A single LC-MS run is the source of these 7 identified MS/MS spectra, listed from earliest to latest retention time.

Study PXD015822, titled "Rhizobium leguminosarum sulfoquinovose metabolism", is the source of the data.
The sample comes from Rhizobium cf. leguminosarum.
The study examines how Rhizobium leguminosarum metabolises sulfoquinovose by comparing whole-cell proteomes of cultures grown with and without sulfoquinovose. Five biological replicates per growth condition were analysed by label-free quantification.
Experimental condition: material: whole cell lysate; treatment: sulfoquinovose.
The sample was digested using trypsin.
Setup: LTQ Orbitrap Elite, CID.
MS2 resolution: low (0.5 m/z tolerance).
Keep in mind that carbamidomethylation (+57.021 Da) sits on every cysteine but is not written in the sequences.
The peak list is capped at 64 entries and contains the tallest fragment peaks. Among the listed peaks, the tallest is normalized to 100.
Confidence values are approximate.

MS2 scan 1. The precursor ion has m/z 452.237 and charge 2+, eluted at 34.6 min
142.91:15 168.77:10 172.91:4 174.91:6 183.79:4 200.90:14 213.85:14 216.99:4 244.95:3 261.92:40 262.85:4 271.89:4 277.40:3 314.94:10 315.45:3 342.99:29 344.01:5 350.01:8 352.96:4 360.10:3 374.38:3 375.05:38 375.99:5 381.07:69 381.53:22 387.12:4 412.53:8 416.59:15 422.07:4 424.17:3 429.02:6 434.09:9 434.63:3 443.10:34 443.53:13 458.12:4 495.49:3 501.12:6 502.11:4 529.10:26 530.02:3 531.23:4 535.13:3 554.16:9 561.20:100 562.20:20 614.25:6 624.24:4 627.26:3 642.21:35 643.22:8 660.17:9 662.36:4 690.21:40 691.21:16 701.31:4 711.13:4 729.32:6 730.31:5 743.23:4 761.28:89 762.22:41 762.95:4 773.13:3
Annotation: y1 at 174.91, y2 at 261.92, y3 at 375.05, y4 at 561.20, y5 at 690.21, y6 at 761.28, y6++ at 381.07, y7++ at 416.59, b2 at 142.91, b3 at 213.85, b4 at 342.99, b5 at 529.10, b6 at 642.21, b7 at 729.32, y2-NH3 at 244.95, y6-H2O at 743.23, b6-H2O at 624.24, b7-H2O at 711.13, a5 at 501.12, p-H2O++ at 443.10, y3 isotope at 375.99, b5 isotope at 530.02, y4 isotope at 562.20, b6 isotope at 643.22, y5 isotope at 691.21, y6 isotope at 762.22
ID: AAAEWLSR
Confidence: 99%
PTMs: none
Calculated monoisotopic mass: 902.4610 Da

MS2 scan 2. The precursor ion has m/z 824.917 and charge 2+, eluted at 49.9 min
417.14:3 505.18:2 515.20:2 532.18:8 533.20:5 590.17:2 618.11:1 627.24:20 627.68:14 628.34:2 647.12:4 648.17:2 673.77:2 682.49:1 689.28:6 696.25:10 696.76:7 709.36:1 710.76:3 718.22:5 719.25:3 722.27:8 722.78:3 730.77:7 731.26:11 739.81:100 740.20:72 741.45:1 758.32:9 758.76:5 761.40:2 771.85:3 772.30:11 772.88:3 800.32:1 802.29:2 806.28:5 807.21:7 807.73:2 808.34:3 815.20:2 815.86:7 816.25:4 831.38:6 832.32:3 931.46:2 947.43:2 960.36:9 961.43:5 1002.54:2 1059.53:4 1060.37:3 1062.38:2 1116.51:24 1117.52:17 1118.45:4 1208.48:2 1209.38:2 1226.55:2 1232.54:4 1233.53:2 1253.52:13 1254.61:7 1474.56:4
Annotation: y3 at 417.14, y4 at 532.18, y5 at 647.12, y6 at 718.22, y7 at 831.38, y8 at 960.36, y9 at 1059.53, y10 at 1116.51, y11 at 1253.52, y11++ at 627.24, y13++ at 739.81, b5 at 533.20, b6 at 590.17, b7 at 689.28, b9 at 931.46, b10 at 1002.54, b11 at 1117.52, b12 at 1232.54, b14 at 1474.56, b8-H2O at 800.32, y13-H2O++ or y13-NH3++ at 731.26, p-H2O++ at 815.86, y6 isotope at 719.25, y7 isotope at 832.32, y8 isotope at 961.43, y9 isotope at 1060.37, b11 isotope at 1118.45, b12 isotope at 1233.53, y11 isotope at 1254.61
ID: GLPQHGVELADDLER
Confidence: 99%
PTMs: none
Calculated monoisotopic mass: 1647.8216 Da

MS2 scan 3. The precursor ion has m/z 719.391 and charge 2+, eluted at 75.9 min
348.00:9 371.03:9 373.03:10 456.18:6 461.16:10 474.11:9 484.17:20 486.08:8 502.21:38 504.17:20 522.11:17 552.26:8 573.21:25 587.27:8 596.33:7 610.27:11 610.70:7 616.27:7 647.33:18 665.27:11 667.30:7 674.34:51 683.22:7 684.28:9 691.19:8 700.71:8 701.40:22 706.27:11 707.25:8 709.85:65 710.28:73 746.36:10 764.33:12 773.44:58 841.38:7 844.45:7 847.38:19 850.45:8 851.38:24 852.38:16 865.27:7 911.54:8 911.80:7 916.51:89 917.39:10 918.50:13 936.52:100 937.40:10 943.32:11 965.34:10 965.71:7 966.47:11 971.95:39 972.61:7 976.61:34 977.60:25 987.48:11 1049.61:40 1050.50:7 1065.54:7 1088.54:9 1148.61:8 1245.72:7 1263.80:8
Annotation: y5 at 573.21, y6 at 674.34, y7 at 773.44, y8 at 936.52, y9 at 1049.61, y10 at 1148.61, b6 at 665.27, b7 at 764.33, b8 at 865.27, b10 at 1065.54, y11-H2O++ at 616.27, b6-H2O at 647.33, b7-H2O at 746.36, b8-H2O at 847.38, b12-H2O at 1245.72, b5-H2O or y4-H2O at 484.17, b5 or y4 at 502.21, y8-H2O or b9-H2O at 918.50, p-H2O++ at 710.28, y8 isotope at 937.40, y9 isotope at 1050.50
ID: MGTVLYVTAEVVR
Confidence: 99%
PTMs: none
Calculated monoisotopic mass: 1436.7697 Da

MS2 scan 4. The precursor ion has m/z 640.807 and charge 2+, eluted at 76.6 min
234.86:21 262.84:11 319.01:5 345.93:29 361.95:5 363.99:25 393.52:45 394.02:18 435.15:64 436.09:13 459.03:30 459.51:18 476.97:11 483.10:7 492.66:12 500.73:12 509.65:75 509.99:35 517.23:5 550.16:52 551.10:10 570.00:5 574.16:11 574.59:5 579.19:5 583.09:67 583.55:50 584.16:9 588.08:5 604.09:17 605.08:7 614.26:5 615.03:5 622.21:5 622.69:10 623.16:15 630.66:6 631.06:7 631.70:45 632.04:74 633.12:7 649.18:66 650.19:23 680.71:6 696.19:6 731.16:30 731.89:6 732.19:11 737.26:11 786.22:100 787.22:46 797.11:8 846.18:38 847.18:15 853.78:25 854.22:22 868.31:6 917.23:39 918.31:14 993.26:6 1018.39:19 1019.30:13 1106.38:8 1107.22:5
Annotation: y3 at 435.15, y4 at 550.16, y5 at 649.18, y6 at 786.22, y6++ at 393.52, y7 at 917.23, y7++ at 459.03, y8 at 1018.39, y8++ at 509.65, y9++ at 583.09, b2 at 262.84, b3 at 363.99, b6 at 731.16, b7 at 846.18, b8 at 993.26, b9 at 1106.38, y8-H2O++ at 500.73, y9-H2O++ at 574.16, b3-H2O at 345.93, b4-H2O at 476.97, a2 at 234.86, a5 at 604.09, p-H2O++ at 631.70, y3 isotope at 436.09, y4 isotope at 551.10, y5 isotope at 650.19, y6 isotope at 787.22, b7 isotope at 847.18, y7 isotope at 918.31, y8 isotope at 1019.30, b9 isotope at 1107.22
ID: DFTMHVDFLR
Confidence: 99%
PTMs: none
Calculated monoisotopic mass: 1279.6019 Da

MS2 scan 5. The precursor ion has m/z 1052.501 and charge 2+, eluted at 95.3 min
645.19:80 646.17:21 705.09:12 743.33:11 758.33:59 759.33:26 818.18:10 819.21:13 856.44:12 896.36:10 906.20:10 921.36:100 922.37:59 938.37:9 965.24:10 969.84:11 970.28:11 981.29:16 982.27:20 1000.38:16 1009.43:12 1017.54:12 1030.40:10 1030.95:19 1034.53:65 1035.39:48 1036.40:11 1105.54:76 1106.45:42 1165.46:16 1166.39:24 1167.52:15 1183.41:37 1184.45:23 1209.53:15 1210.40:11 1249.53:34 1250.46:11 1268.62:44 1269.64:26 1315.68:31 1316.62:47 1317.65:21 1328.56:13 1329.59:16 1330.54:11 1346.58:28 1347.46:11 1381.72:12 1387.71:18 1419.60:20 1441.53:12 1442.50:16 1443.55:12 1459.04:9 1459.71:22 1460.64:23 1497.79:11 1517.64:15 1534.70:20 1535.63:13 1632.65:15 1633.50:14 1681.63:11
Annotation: y6 at 645.19, y7 at 758.33, y8 at 921.36, y9 at 1034.53, y10 at 1105.54, y11 at 1268.62, y12 at 1381.72, b10 at 1183.41, b11 at 1346.58, b12 at 1459.71, b7-H2O at 818.18, b7-NH3 at 819.21, b8-H2O at 981.29, b8-NH3 at 982.27, b10-H2O at 1165.46, b10-NH3 at 1166.39, b11-H2O at 1328.56, b11-NH3 at 1329.59, b12-H2O at 1441.53, b12-NH3 at 1442.50, y6 isotope at 646.17, y7 isotope at 759.33, y8 isotope at 922.37, y9 isotope at 1035.39, y10 isotope at 1106.45, b10-NH3 isotope at 1167.52, b10 isotope at 1184.45, y11 isotope at 1269.64, b11-NH3 isotope at 1330.54, b11 isotope at 1347.46, b12-NH3 isotope at 1443.55, b12 isotope at 1460.64
ID: EYNNSDLYALYIGNLADR
Confidence: 90%
PTMs: none
Calculated monoisotopic mass: 2102.9909 Da

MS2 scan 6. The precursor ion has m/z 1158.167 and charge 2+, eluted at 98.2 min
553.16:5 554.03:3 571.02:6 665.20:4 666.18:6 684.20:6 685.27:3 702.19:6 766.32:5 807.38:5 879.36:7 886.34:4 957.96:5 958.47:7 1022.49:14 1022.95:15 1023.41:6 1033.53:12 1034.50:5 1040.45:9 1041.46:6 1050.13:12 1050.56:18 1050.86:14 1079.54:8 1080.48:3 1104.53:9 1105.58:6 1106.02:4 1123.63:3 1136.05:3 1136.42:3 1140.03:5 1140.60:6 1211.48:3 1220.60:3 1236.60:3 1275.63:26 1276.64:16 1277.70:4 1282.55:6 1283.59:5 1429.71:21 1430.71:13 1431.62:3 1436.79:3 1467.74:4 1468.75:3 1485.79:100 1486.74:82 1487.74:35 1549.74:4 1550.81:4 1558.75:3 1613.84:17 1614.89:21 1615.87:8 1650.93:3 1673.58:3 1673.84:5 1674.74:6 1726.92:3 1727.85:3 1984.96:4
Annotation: y7 at 665.20, y8 at 766.32, y9 at 879.36, y11 at 1079.54, y13 at 1275.63, y15 at 1485.79, y16 at 1613.84, y16++ at 807.38, y17 at 1726.92, y19++ at 957.96, y21++ at 1050.56, b7 at 702.19, b10 at 1040.45, b12 at 1236.60, b14 at 1436.79, b15 at 1549.74, b16 at 1650.93, y15-H2O at 1467.74, b7-H2O at 684.20, b10-H2O at 1022.49, b10 isotope at 1041.46, y11 isotope at 1080.48, y13 isotope at 1276.64, y15 isotope at 1486.74, b15 isotope at 1550.81, y17 isotope at 1727.85
ID: TDAISTLKPIPVTVLTGYLGAGK
Confidence: 90%
PTMs: none
Calculated monoisotopic mass: 2314.3148 Da

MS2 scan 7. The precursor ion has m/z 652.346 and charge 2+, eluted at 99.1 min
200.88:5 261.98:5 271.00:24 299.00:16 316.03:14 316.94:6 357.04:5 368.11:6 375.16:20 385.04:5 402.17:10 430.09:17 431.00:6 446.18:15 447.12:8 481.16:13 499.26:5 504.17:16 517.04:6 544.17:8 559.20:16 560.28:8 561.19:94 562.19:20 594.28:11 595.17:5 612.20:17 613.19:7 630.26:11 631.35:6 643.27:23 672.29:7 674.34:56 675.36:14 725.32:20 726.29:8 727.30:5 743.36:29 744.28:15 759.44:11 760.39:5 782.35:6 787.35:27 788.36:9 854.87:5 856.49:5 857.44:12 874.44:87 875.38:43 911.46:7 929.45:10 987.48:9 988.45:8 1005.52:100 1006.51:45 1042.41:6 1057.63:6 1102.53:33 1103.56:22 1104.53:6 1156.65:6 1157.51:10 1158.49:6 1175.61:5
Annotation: y2 at 261.98, y3 at 375.16, y4 at 504.17, y5 at 561.19, y6 at 674.34, y7 at 787.35, y8 at 874.44, y9 at 1005.52, y11 at 1175.61, b4 at 299.00, b5 at 430.09, b6 at 517.04, b7 at 630.26, b8 at 743.36, b10 at 929.45, b11 at 1042.41, b12 at 1157.51, y3-H2O at 357.04, y5-NH3 at 544.17, y8-H2O at 856.49, y8-NH3 at 857.44, y9-H2O at 987.48, b6-H2O at 499.26, b7-H2O at 612.20, b8-H2O at 725.32, b9-H2O at 782.35, b10-H2O at 911.46, a5 at 402.17, p-H2O++ at 643.27, b5 isotope at 431.00, y5 isotope at 562.19, b7-H2O isotope at 613.19, y6 isotope at 675.36, b8-H2O isotope at 726.29, b8 isotope at 744.28, y7 isotope at 788.36, y8 isotope at 875.38, y9 isotope at 1006.51
ID: AGGIMSILGELDK
Confidence: 90%
PTMs: none
Calculated monoisotopic mass: 1302.6853 Da